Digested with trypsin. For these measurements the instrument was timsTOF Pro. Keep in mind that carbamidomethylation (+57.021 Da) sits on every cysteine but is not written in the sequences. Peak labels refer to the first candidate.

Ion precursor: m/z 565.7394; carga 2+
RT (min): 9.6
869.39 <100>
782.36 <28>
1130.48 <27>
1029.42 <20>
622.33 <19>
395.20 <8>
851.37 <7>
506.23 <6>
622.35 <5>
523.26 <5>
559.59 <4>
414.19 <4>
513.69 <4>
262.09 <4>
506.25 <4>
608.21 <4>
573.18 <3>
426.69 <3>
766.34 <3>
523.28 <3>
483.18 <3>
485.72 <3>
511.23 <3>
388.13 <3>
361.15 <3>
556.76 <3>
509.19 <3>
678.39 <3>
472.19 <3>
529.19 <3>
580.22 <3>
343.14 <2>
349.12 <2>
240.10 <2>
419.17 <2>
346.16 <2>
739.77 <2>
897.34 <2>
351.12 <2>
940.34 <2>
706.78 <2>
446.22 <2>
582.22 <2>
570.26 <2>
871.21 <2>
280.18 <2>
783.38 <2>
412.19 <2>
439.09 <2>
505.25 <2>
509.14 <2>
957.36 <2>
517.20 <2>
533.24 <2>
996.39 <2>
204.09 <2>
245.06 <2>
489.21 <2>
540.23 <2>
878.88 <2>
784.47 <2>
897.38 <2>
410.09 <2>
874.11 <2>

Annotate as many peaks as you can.
y3+ at 395.20, y4+ at 523.26, y5+ at 622.33, y6+ at 782.36, y7+ at 869.39, y8+ at 1029.42, b3+ at 349.12, b4+ at 509.14, b5+ at 608.21, y4-H2O+ at 505.25, y4-NH3+ at 506.23, y7-H2O+ at 851.37, a5+ at 580.22

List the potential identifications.
TCSCVQGYR (confidence 0.99)

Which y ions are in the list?
y3, y4, y5, y6, y7 and y8.